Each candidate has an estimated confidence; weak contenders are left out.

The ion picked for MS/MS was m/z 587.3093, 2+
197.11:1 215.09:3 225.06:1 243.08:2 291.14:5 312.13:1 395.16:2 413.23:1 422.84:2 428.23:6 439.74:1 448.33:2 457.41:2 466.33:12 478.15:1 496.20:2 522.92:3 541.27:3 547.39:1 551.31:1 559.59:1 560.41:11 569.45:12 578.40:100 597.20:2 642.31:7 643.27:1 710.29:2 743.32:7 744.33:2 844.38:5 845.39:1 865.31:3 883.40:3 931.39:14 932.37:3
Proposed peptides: {"ELSTTTIHGSK": 0.99}
Mods: none
Chemical formula: C49H84N14O19
Calculated monoisotopic mass: 1172.6037 Da
Error: +0.3 ppm
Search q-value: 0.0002
Neutral mass: 1172.604 Da
Order not fixed by the main ion series: G9-K11
Assigned peaks: 215.09 is a2, 291.14 is y3, 428.23 is y4, 466.33 is y9²⁺, 522.92 is y10²⁺, 541.27 is y5, 578.40 is precursor-H2O²⁺, 642.31 is y6, 643.27 is y6 M+1, 743.32 is y7, 744.33 is y7 M+1, 844.38 is y8, 845.39 is y8 M+1, 865.31 is b8-H2O, 883.40 is b8, 931.39 is y9, 932.37 is y9 M+1

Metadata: The sample: run type: standard; material: synthetic tryptic peptide pool. Instrument = Orbitrap Fusion ETD; fragmentation = CID. Expect fragment mass errors of up to 0.5 m/z. Sample: chemically synthesised peptides.